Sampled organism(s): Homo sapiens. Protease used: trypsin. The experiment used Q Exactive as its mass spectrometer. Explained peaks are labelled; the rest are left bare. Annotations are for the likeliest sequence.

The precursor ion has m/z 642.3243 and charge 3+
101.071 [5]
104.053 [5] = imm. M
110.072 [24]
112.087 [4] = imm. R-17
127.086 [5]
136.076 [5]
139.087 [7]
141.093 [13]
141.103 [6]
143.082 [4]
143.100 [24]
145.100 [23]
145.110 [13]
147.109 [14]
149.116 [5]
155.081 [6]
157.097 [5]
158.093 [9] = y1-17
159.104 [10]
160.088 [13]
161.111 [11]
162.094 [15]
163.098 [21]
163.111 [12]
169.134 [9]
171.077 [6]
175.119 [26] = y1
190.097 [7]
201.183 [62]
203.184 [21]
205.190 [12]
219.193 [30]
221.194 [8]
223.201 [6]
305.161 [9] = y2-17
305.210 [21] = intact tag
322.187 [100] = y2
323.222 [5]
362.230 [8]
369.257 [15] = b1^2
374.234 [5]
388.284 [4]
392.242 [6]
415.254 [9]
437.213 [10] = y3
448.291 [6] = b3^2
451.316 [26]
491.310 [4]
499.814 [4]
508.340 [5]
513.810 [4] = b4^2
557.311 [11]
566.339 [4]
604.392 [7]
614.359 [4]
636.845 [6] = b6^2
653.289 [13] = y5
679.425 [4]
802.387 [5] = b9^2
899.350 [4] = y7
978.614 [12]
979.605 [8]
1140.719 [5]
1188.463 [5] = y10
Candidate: (itraq8)-K(itraq8)TGMMDTDDFR
Assignment confidence: confident
Lower-ranked matches: nothing close
Explained intensity: 31% | Backbone bonds with an ion: 7 of 10 | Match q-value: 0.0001 | Order not shown by the fragments: T2-G3, M5-D6, T7-D8